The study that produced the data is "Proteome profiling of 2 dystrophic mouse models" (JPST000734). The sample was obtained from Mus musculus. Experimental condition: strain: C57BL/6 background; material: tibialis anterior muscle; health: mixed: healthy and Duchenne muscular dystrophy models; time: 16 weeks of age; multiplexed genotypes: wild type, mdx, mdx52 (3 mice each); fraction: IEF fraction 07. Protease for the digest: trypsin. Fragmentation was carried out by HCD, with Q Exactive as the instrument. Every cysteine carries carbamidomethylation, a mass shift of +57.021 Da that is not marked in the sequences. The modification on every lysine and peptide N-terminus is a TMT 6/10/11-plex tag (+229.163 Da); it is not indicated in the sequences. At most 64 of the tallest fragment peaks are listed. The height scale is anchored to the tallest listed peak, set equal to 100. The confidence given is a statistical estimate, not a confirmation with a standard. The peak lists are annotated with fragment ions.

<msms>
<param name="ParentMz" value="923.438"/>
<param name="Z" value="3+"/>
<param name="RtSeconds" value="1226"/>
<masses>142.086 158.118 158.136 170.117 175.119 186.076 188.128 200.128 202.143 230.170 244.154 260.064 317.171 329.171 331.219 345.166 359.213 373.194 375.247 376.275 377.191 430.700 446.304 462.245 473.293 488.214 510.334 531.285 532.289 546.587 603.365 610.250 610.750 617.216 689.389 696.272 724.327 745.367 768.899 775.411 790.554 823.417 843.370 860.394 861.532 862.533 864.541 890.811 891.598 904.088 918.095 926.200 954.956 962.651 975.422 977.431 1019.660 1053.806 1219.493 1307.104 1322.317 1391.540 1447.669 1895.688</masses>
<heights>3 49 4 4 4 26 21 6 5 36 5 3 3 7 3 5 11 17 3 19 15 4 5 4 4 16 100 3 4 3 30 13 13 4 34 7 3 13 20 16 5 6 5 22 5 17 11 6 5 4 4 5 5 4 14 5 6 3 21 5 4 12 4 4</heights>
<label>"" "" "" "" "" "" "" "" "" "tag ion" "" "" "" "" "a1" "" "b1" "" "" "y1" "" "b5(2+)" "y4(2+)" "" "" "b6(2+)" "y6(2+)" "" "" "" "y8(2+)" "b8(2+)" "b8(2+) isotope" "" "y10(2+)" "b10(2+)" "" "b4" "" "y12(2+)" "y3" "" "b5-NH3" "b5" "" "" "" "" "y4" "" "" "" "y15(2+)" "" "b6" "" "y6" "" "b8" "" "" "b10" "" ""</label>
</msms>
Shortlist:
  ERDDDDEDGDGDADGATGKK - firm, 99%
Modified residues: only the fixed ones
Share of listed intensity explained: 57%
Bond coverage: 11 of 19
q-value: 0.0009
Protein match: Methionine aminopeptidase 2 (Metap2, O08663)
Position in protein: 80-99
Taxon: Mus musculus
Order not fixed by the main ion series: R2-D4, E7-D8, G9-D10, G11-D12, A13-D14, G15-A16, G18-K19